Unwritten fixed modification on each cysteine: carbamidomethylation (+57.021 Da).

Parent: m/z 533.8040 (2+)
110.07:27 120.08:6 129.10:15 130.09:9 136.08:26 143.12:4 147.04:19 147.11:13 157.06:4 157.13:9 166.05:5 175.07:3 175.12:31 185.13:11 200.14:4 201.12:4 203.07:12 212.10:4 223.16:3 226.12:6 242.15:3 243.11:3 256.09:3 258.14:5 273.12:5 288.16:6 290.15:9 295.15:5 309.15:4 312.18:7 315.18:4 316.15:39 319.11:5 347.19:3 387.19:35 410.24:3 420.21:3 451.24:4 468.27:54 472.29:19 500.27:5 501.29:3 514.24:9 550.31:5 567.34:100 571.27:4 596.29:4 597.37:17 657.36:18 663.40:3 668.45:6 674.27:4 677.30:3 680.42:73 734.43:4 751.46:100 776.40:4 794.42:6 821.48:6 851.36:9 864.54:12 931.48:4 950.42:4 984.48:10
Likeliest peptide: SDIAIVGVHR, probability 99%
PTMs: none
Formula: C46H79N15O14
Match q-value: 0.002
Observed mass: 1065.593 Da
Order not fixed by the main ion series: S1-D2, G7-V8
Interpreted peaks: 567.34 is y5, 751.46 is y7, 680.42 is y6, 468.27 is y4, 316.15 is b3, 387.19 is b4, 175.12 is y1, 110.07 is H immonium, 203.07 is b2, 864.54 is y8, 185.13 is int(IA), 157.13 is int(IA-CO), 312.18 is y2, 288.16 is a3, 500.27 is b5, 550.31 is y5-NH3, 295.15 is y2-NH3, 451.24 is y4-NH3, 734.43 is y7-NH3, 175.07 is a2, 663.40 is y6-NH3

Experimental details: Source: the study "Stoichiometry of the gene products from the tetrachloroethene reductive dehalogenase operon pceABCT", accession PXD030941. Proteins were cut into peptides with trypsin. Instrument | Orbitrap Exploris 480.